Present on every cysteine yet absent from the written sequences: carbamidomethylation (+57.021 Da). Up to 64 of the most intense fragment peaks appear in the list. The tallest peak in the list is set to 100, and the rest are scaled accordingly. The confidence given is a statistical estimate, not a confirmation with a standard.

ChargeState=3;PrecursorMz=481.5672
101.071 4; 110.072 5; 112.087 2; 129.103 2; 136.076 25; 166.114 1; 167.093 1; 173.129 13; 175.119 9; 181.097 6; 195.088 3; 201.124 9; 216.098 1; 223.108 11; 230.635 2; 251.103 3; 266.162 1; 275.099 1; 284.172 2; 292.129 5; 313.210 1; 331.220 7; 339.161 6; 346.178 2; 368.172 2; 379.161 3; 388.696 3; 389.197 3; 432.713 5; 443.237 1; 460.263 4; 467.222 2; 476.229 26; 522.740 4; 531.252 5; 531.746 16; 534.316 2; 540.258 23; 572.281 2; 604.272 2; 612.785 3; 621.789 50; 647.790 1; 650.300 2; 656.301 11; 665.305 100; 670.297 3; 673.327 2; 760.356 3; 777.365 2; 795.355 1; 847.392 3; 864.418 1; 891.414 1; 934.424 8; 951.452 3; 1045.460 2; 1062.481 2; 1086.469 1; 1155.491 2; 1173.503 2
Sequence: ISYQSSSTEERR
Match confidence: almost certain, 99%
Mods: none | Molecular formula: C58H95N19O24 | Neutral mass: 1441.680 Da
Assignments:
101.071,Imm-Q
112.087,Imm-R-NH3
136.076,Imm-Y
166.114,y2 2+
173.129,a2
175.119,y1
201.124,b2
216.098,internal-QS
223.108,internal-SY-CO
230.635,y3 2+
251.103,internal-SY
292.129,internal-YQ
313.210,y2-H2O
331.220,y2
346.178,b3-H2O
379.161,internal-SYQ
389.197,y6 2+
432.713,y7 2+
443.237,y3-NH3
460.263,y3
467.222,y8-H2O 2+
476.229,y8 2+
531.252,y9-H2O 2+
531.746,y9-NH3 2+
540.258,y9 2+
572.281,y4-NH3
612.785,y10-H2O 2+
621.789,y10 2+
656.301,y11-H2O 2+
665.305,y11 2+
673.327,y5-NH3
760.356,y6-NH3
847.392,y7-NH3
864.418,y7
934.424,y8-NH3
951.452,y8
1062.481,y9-NH3

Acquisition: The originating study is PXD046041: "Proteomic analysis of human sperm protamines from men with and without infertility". The material is from Homo sapiens. Experimental condition: material: sperm; extract: acid-extracted protamines, gel bands of protamine 1 and 2. For digestion, trypsin was used. Mass spectrometer: Orbitrap Fusion Lumos.